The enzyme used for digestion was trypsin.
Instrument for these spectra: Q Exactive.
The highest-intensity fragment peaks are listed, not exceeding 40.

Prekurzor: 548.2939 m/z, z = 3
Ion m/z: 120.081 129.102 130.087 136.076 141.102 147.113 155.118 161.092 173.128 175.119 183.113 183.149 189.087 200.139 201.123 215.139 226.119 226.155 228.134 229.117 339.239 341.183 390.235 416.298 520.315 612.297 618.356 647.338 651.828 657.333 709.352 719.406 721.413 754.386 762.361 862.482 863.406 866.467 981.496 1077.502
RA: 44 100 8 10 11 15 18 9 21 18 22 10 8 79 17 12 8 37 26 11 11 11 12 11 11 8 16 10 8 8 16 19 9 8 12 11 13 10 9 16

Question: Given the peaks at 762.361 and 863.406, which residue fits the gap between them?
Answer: Measured gap 101.045 versus residue mass 101.048: a match to threonine (T).

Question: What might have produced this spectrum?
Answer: NILPKDVTDEQGSVK, 99%

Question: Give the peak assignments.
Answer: 129.102 is y1-H2O; 130.087 is y1-NH3; 147.113 is y1; 200.139 is a2; 228.134 is b2; 339.239 is internal-LPK; 341.183 is internal-PKD; 390.235 is y4; 647.338 is y6; 651.828 is y12^2; 762.361 is y7; 863.406 is y8; 1077.502 is y10